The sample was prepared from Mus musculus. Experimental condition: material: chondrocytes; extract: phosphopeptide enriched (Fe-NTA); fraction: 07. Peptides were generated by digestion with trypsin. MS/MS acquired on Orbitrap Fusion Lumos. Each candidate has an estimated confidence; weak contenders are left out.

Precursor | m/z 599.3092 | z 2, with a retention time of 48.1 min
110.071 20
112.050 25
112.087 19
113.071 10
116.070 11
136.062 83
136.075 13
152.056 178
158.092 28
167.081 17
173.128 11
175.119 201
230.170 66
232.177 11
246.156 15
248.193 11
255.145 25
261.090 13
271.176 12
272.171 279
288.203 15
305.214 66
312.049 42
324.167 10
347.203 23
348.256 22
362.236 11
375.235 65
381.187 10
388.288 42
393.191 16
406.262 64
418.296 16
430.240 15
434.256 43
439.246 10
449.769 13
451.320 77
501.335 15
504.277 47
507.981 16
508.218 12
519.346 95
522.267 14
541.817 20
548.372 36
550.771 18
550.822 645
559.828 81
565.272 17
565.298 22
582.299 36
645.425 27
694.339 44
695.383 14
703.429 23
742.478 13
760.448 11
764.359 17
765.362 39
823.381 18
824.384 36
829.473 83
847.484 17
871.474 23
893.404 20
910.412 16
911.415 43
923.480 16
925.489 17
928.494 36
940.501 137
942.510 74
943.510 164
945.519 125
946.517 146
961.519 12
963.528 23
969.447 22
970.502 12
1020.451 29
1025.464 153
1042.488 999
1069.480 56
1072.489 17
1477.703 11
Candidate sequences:
  [TMTpro]-EMEESIR (0.90)
Modified residues: a TMTpro tag on the N-terminus | Chemical formula: C43[13C]7H85N11[15N]2O18S | Mass error: +0.6 ppm | Explained intensity: 13% | Source protein: Glucosidase 2 subunit beta (Prkcsh, O08795) | Position in protein: 379-385 | Stretches of unproven order: none
Interpreted peaks:
175.119	y1
288.203	y2
375.235	y3
504.277	y4
764.359	y6
434.256	b1
565.298	b2
694.339	b3
823.381	b4
910.412	b5
158.092	y1-NH3
271.176	y2-NH3
406.262	a1
112.087	imm R-NH3
305.214	cleaved tag